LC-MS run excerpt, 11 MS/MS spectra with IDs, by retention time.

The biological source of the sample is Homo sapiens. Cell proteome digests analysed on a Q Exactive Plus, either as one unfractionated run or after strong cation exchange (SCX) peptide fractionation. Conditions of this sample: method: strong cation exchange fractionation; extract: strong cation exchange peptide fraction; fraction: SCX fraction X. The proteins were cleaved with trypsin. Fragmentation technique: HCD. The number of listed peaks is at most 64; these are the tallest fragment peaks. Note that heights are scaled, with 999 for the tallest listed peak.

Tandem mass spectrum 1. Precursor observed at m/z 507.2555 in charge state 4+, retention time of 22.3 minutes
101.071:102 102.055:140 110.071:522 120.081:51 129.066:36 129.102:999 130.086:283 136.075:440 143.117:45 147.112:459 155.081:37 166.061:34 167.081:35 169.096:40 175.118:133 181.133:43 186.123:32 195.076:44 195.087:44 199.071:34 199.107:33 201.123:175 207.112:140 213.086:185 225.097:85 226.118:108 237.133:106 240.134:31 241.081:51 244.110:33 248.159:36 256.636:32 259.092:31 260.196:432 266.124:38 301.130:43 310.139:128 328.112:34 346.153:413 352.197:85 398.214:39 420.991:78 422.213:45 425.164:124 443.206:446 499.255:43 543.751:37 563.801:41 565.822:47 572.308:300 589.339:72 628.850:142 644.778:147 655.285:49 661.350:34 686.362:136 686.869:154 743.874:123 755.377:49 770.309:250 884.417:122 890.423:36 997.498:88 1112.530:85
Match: KGC(+57.02)PPDDIENPRGSKDIK (confidence 99%)
Molecular formula: C84H140N26O30S; Monoisotopic mass: 2024.9949 Da; Observed mass: 2024.993 Da
What each peak is: 102.055 Imm-E; 129.102 y1-H2O; 130.086 y1-NH3; 147.112 y1; 169.096 b2-NH3; 186.123 b2; 260.196 y2; 310.139 int(PPD); 328.112 int(PDD); 346.153 b3; 398.214 int(PRGS); 425.164 int(PPDD); 443.206 b4; 572.308 y10^2; 628.850 y11^2; 655.285 b6; 686.362 y12^2; 686.869 y12^2 M+1; 743.874 y13^2; 770.309 b7

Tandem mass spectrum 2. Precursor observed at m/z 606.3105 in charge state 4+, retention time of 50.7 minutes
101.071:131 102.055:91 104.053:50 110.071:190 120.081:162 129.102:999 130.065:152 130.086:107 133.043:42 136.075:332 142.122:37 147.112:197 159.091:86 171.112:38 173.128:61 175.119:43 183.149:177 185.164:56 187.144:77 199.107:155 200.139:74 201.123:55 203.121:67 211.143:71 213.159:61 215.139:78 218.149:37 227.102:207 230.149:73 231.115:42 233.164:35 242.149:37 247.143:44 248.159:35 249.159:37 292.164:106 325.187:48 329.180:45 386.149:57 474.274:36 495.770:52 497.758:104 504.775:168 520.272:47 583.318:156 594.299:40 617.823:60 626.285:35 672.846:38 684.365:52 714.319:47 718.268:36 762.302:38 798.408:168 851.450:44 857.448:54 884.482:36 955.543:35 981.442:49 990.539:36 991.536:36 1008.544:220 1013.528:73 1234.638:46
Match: ITKMPC(+57.02)QSLQPEPINTPTHTK via the M+1 peak (confidence 90%)
Molecular formula: C104H173N29O33S2; Monoisotopic mass: 2420.2192 Da; Observed mass: 2421.213 Da (M+1 peak)
What each peak is: 101.071 Imm-Q; 102.055 Imm-E; 104.053 Imm-M; 110.071 Imm-H; 129.102 y1-H2O; 130.086 y1-NH3; 133.043 Imm-C(cam); 147.112 y1; 187.144 a2; 215.139 b2; 230.149 y2-H2O; 248.159 y2; 292.164 y5^2; 325.187 int(PIN); 329.180 int(QSL); 386.149 int(PC(+57.02)Q); 474.274 b4; 495.770 y9-H2O^2; 504.775 y9^2; 583.318 y5; 594.299 b10^2; 617.823 y11^2; 672.846 y12-H2O^2; 684.365 y6; 714.319 int(PC(+57.02)QSLQ); 798.408 y7; 990.539 y9-H2O; 991.536 y9-H2O M+1; 1008.544 y9; 1234.638 y11

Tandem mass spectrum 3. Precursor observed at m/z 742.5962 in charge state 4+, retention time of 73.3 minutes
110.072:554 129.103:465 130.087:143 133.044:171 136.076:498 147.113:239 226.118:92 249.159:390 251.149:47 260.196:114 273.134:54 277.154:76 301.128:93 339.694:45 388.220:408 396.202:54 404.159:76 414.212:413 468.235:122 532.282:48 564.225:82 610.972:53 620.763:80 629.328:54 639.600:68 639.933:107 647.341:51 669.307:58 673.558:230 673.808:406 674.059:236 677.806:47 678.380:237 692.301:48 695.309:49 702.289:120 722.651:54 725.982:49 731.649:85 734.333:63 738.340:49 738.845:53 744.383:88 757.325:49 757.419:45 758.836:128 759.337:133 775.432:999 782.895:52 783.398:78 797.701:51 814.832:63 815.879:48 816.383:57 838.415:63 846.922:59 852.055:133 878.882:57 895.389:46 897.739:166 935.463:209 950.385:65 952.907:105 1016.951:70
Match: YLHYDEETSHQLLC(+57.02)DKC(+57.02)PPGTYLK (confidence 99%)
Molecular formula: C131H195N33O42S2; Monoisotopic mass: 2966.3579 Da; Observed mass: 2966.356 Da
What each peak is: 110.072 Imm-H; 129.103 y1-H2O; 130.087 y1-NH3; 133.044 Imm-C(cam); 136.076 Imm-Y; 147.113 y1; 249.159 a2; 251.149 int(LH); 260.196 y2; 273.134 int(HY-CO); 277.154 b2; 301.128 int(HY); 339.694 y6^2; 388.220 y7^2; 396.202 b3-H2O; 404.159 int(C(+57.02)DK); 414.212 b3; 468.235 y8^2; 532.282 y9^2; 629.328 int(PPGTYL); 673.558 y22^4; 673.808 y22^4 M+1; 674.059 y22^4 M+2; 678.380 y6; 692.301 b5; 702.289 b11^2; 731.649 b17^3; 738.340 parent-NH3^4; 757.419 y7-H2O; 758.836 b12^2; 759.337 b12^2 M+1; 775.432 y7; 782.895 y13^2; 783.398 y13^2 M+1; 797.701 y20^3; 838.415 y14-NH3^2; 846.922 y14^2; 852.055 y21^3; 895.389 b14^2; 897.739 y22^3; 935.463 y8; 950.385 b7; 952.907 b15^2; 1016.951 b16^2

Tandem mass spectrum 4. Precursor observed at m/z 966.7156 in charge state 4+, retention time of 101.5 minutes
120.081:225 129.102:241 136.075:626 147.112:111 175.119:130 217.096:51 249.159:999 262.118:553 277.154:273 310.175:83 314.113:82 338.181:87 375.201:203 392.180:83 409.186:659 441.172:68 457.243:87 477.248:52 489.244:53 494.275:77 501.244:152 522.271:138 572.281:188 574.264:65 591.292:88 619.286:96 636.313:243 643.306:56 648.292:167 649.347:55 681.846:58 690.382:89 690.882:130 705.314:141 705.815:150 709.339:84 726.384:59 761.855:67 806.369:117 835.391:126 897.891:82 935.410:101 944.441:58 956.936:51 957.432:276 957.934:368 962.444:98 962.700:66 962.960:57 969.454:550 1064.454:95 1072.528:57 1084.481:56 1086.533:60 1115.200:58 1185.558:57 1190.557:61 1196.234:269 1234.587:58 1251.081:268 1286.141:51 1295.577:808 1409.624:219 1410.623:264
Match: YIDQEELNKTKPIWTRNPDDITQEEYGEFYK via the M+1 peak (confidence 90%)
Molecular formula: C174H256N42O58; Monoisotopic mass: 3861.8374 Da; Observed mass: 3862.833 Da (M+1 peak)
What each peak is: 120.081 Imm-F; 129.102 y1-H2O; 136.075 Imm-Y; 147.112 y1; 249.159 a2; 277.154 b2; 310.175 y2; 392.180 b3; 457.243 y3; 643.306 y5; 681.846 b11^2; 806.369 y6; 935.410 y7; 1064.454 y8; 1115.200 y27^3; 1196.234 y29^3; 1234.587 b10; 1251.081 y20^2

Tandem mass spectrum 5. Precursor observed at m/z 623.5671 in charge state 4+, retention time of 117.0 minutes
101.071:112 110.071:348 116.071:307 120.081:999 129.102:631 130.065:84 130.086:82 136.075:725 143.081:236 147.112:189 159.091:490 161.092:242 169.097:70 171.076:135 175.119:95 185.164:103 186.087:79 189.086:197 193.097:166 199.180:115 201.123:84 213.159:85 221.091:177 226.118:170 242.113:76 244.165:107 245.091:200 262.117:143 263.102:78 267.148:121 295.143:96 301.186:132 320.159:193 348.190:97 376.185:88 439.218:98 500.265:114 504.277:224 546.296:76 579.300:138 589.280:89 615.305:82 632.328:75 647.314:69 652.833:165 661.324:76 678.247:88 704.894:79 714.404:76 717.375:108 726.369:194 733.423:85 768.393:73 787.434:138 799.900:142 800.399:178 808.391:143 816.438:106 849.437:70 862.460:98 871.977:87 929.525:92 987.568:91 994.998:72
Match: STANKYQVFFFGTHETAFLGPK via the M+1 peak (confidence 90%)
Molecular formula: C118H168N28O32; Monoisotopic mass: 2489.2379 Da; Observed mass: 2490.239 Da (M+1 peak)
What each peak is: 101.071 Imm-Q; 110.071 Imm-H; 120.081 Imm-F; 129.102 y1-H2O; 130.086 y1-NH3; 136.075 Imm-Y; 147.112 y1; 161.092 a2; 171.076 b2-H2O; 186.087 int(AN); 189.086 b2; 242.113 b3-H2O; 244.165 y2; 267.148 int(FF-CO); 295.143 int(FF); 301.186 y3; 320.159 int(TAF); 500.265 y9^2; 579.300 y11^2; 647.314 b6-H2O; 652.833 y12^2; 726.369 y13^2; 733.423 y7; 799.900 y14^2; 800.399 y14^2 M+1; 849.437 y15^2; 862.460 y8; 994.998 y17^2

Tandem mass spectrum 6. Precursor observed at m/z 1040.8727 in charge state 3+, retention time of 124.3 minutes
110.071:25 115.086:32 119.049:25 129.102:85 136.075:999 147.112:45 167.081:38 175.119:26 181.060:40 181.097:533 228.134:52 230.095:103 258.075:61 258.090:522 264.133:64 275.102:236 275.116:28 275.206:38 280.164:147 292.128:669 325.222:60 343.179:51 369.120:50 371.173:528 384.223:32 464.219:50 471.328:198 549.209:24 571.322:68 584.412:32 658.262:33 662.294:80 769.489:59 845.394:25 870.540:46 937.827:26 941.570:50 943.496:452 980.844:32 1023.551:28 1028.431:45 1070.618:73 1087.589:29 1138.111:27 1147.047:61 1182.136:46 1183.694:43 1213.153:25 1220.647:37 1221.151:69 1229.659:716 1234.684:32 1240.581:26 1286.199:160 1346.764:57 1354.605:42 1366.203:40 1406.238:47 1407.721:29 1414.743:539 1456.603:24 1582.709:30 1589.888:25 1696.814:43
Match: YQPC(+57.02)LPSTQEDVINKYLEATGQLPVKK via the M+1 peak (confidence 90%)
Molecular formula: C139H223N35O44S; Monoisotopic mass: 3118.6009 Da; Observed mass: 3119.596 Da (M+1 peak)
What each peak is: 129.102 y1-H2O; 136.075 Imm-Y; 147.112 y1; 228.134 int(IN); 230.095 int(PC(+57.02)-CO); 258.090 int(PC(+57.02)); 264.133 a2; 275.102 b2-NH3; 275.206 y2; 292.128 b2; 325.222 int(PVK); 371.173 b3-H2O; 471.328 y4; 549.209 b4; 584.412 y5; 658.262 int(PSTQED); 662.294 b5; 769.489 y7; 870.540 y8; 941.570 y9; 943.496 y25^3; 1070.618 y10; 1183.694 y11; 1220.647 y22-H2O^2; 1221.151 y22-NH3^2; 1229.659 y22^2; 1286.199 y23^2; 1346.764 y12; 1366.203 y24^2; 1406.238 y25-NH3^2; 1414.743 y25^2

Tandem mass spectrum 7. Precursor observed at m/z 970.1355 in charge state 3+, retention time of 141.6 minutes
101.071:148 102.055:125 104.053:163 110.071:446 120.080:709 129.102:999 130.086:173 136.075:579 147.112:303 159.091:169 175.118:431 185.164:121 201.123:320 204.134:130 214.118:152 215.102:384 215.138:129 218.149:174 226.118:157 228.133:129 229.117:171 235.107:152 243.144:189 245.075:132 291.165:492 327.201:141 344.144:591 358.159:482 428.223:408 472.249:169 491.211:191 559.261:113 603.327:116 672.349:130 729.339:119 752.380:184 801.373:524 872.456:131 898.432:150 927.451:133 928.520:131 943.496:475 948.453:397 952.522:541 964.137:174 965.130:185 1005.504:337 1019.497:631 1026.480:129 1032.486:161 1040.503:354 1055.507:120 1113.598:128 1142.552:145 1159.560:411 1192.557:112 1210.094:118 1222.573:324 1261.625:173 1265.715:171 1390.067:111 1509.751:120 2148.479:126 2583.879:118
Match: VDEFVTHNLSFDEINKAFELMHSGK via the M+1 peak (confidence 90%)
Molecular formula: C130H195N33O41S; Monoisotopic mass: 2906.3909 Da; Observed mass: 2907.385 Da (M+1 peak)
What each peak is: 102.055 Imm-E; 104.053 Imm-M; 110.071 Imm-H; 120.080 Imm-F; 129.102 y1-H2O; 130.086 y1-NH3; 147.112 y1; 201.123 int(VT); 204.134 y2; 215.102 b2; 228.133 int(NL); 235.107 int(SF); 243.144 int(NK); 245.075 int(DE); 291.165 y3; 344.144 b3; 358.159 int(DEI); 428.223 y4; 491.211 b4; 559.261 y5; 672.349 y6; 752.380 y13^2; 801.373 y14-NH3^2; 898.432 y23^3; 948.453 y8; 964.137 parent-NH3^3; 1019.497 y9; 1040.503 y18^2; 1055.507 b9; 1142.552 b10; 1159.560 y20^2; 1261.625 y11

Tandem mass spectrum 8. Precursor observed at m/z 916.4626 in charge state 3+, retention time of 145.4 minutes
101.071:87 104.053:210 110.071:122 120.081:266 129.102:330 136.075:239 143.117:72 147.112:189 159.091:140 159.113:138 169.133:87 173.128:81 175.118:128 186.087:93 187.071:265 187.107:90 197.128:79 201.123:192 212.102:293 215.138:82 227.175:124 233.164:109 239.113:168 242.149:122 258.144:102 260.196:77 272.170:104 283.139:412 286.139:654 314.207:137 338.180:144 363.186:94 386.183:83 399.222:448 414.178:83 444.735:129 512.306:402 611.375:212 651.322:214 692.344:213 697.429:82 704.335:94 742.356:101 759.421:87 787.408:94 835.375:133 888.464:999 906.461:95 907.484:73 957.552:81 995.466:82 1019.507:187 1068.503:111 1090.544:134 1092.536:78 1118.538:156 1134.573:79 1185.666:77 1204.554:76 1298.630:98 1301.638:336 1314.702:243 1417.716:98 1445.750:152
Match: DAVLLVFANKQDMPNAMPVSELTDK via the M+1 peak (confidence 90%)
Molecular formula: C120H196N30O39S2; Monoisotopic mass: 2745.3717 Da; Observed mass: 2746.366 Da (M+1 peak)
What each peak is: 101.071 Imm-Q; 104.053 Imm-M; 120.081 Imm-F; 129.102 y1-H2O; 147.112 y1; 159.113 int(VS-CO); 169.133 int(PV-CO); 186.087 int(AN); 187.071 b2; 187.107 int(VS); 197.128 int(PV); 212.102 int(PN); 215.138 int(LT); 227.175 int(LL); 258.144 a3; 283.139 int(PNA); 286.139 b3; 363.186 y3; 399.222 b4; 414.178 int(MPNA); 444.735 y8^2; 512.306 b5; 611.375 b6; 651.322 y12^2; 692.344 y6; 888.464 y8; 1019.507 y9; 1068.503 y19^2; 1090.544 y10; 1301.638 y12; 1314.702 b12; 1445.750 b13

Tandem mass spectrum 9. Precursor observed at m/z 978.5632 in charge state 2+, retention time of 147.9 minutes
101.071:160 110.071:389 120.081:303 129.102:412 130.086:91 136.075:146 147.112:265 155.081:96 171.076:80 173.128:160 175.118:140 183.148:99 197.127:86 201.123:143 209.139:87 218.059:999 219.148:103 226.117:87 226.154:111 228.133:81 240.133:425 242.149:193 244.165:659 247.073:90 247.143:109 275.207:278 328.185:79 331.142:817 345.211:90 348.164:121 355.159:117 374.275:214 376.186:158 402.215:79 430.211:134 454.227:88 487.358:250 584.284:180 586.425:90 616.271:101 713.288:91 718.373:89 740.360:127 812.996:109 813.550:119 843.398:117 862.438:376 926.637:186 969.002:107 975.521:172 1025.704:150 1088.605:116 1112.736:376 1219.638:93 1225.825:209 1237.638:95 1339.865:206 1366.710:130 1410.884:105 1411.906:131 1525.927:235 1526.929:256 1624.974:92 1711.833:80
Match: GC(+57.02)IVDANLSVLNLVIVKK via the M+1 peak (confidence 90%)
Molecular formula: C87H155N23O25S; Monoisotopic mass: 1954.1285 Da; Observed mass: 1955.112 Da (M+1 peak)
What each peak is: 129.102 y1-H2O; 130.086 y1-NH3; 147.112 y1; 173.128 int(LS-CO); 201.123 int(LS); 218.059 b2; 228.133 int(NL); 275.207 y2; 328.185 int(IVD); 331.142 b3; 374.275 y3; 402.215 a4; 430.211 b4; 487.358 y4; 586.425 y5; 616.271 b6; 713.288 b7-NH3; 812.996 y15^2; 813.550 y7; 843.398 b8; 926.637 y8; 1025.704 y9; 1112.736 y10; 1225.825 y11; 1339.865 y12; 1525.927 y14; 1526.929 y14 M+1

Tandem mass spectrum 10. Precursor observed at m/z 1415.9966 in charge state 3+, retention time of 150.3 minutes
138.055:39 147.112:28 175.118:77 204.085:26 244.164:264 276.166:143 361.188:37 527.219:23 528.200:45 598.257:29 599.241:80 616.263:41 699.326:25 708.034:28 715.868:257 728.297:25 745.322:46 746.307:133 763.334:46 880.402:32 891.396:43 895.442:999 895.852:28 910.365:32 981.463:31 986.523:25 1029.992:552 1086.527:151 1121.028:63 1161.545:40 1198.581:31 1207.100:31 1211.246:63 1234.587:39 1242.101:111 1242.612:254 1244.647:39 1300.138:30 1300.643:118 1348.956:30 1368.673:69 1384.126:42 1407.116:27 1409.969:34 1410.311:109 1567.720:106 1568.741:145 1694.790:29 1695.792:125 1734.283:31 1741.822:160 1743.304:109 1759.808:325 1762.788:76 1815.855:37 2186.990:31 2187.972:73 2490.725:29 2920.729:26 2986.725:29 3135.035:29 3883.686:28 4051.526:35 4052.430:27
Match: SNTGGQAFPQC(+57.02)VFDHWQILPGDPFDNSSRPSQVVAETR via the M+1 peak (confidence 90%)
Molecular formula: C185H274N54O60S; Monoisotopic mass: 4243.9770 Da; Observed mass: 4244.968 Da (M+1 peak)
What each peak is: 175.118 y1; 276.166 y2; 527.219 b6-H2O; 528.200 b6-NH3; 598.257 b7-H2O; 599.241 b7-NH3; 616.263 b7; 715.868 y13^2; 745.322 b8-H2O; 746.307 b8-NH3; 763.334 b8; 895.442 y16^2; 981.463 y18^2; 986.523 y9; 1029.992 y19^2; 1086.527 y20^2; 1198.581 y22-NH3^2; 1207.100 y22^2; 1300.138 y23^2; 1300.643 y23^2 M+1; 1368.673 y24^2; 1741.822 y30^2; 2186.990 b19

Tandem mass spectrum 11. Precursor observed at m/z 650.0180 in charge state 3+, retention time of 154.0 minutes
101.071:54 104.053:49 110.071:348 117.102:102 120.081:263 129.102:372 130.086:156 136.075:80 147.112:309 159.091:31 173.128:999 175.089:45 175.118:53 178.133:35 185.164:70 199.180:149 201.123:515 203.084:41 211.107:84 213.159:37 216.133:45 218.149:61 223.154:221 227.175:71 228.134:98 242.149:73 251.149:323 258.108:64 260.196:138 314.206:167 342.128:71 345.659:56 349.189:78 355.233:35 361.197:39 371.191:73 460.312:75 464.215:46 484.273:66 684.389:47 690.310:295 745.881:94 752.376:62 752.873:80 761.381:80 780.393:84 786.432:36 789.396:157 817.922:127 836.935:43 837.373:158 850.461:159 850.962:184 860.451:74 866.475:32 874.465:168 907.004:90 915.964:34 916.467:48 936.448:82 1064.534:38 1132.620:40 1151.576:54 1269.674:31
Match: SLLIQELSKVFPEDMAK (confidence 99%)
Molecular formula: C88H146N20O27S; Monoisotopic mass: 1947.0387 Da; Observed mass: 1947.032 Da
What each peak is: 101.071 Imm-Q; 104.053 Imm-M; 120.081 Imm-F; 129.102 y1-H2O; 130.086 y1-NH3; 147.112 y1; 173.128 a2; 175.089 int(MA-CO); 199.180 int(LL-CO); 201.123 b2; 203.084 int(MA); 216.133 int(SK); 218.149 y2; 227.175 int(LL); 242.149 int(IQ); 258.108 int(QE); 314.206 b3; 342.128 int(PED); 345.659 y6^2; 349.189 y3; 355.233 int(LIQ); 371.191 int(IQE); 464.215 y4; 484.273 int(LIQE); 684.389 b6; 690.310 y6; 752.376 y13-H2O^2; 752.873 y13-NH3^2; 761.381 y13^2; 817.922 y14^2; 837.373 y7; 874.465 y15^2; 936.448 y8; 1064.534 y9; 1151.576 y10